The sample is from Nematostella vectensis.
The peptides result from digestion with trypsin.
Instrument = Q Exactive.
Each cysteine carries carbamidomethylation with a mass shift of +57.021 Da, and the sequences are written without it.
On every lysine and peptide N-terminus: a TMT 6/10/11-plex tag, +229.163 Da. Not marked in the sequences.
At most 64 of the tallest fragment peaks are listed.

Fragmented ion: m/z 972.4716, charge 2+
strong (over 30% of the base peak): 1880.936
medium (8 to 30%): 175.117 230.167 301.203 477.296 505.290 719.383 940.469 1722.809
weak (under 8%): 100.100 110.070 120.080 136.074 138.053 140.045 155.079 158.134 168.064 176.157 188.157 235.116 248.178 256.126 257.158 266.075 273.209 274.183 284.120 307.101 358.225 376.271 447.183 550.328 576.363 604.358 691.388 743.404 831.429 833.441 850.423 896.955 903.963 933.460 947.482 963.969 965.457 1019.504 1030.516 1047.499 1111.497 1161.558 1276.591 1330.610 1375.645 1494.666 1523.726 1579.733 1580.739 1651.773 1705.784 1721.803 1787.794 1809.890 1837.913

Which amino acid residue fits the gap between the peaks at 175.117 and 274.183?
Gap 99.066: valine (V), residue mass 99.068.

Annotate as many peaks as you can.
y1: 175.117
y2: 274.183
y4: 550.328
y7: 833.441
y8: 947.482
b1: 301.203
b2: 358.225
b3: 505.290
b4: 604.358
b5: 719.383
b6: 850.423
b8: 1111.497
y2-NH3: 257.158
y9-CH4SO: 1030.516
y10-CH4SO: 1161.558
y11-CH4SO: 1276.591
y12-CH4SO: 1375.645
y14-CH4SO: 1579.733
b7-CH4SO: 933.460
b8-CH4SO: 1047.499
b11-CH4SO: 1330.610
a1: 273.209
a3: 477.296
a4: 576.363
a5: 691.388
p-CH4SO²⁺: 940.469
int(PGE): 284.120
int(PGEY): 447.183
imm F: 120.080
imm Y: 136.074
whole tag: 230.167

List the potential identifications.
AGFVDMM[+15.9949]NPGEYLVR
Est. probability: 0.95
Alternative assignments: AGFVDM[+15.9949]MNPGEYLVR (0.05)

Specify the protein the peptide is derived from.
Uncharacterized protein (NEMVEDRAFT_v1g243138, A7S650), residues 143 to 157.

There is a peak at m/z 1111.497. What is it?
Identity of m/z 1111.497: b8 - the first 8 residues (AGFVDMMN), charge 1+.